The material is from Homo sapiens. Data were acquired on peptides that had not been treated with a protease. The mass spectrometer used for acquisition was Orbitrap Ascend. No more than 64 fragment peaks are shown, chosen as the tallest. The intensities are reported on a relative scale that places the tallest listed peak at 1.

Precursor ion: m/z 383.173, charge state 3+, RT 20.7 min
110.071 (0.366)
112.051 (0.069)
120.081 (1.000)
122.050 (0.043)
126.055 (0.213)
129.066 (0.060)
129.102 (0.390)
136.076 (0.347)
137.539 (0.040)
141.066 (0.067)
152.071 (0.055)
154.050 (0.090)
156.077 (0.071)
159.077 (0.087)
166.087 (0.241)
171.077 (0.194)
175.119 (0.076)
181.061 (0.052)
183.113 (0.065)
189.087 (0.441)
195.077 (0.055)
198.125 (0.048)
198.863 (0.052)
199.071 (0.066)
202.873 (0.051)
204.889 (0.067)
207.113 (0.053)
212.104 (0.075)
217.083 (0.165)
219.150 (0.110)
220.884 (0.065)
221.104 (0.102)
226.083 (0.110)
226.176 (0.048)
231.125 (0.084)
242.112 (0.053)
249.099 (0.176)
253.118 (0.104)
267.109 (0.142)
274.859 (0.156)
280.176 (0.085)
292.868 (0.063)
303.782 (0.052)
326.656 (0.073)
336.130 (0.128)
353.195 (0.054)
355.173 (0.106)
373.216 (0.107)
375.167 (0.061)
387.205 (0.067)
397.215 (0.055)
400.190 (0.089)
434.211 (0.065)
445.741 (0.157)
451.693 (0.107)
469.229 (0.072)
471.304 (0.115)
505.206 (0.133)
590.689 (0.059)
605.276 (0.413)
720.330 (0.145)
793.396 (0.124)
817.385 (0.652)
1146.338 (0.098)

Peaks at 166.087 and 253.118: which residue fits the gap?
The step is 87.031; serine (S) has residue mass 87.032 and matches it.

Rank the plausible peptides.
SENPSKHDSF
ID confidence: secure, 99%

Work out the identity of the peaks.
mz,ion
110.071,immonium H
120.081,immonium F
166.087,y1
189.087,a2
199.071,b2-H2O
217.083,b2
253.118,y2
353.195,int. SKH
400.190,y7-H2O²⁺
505.206,y4
720.330,y6
817.385,y7

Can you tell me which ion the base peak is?
The signal at m/z 120.081 is annotated immonium F: the immonium ion of phenylalanine.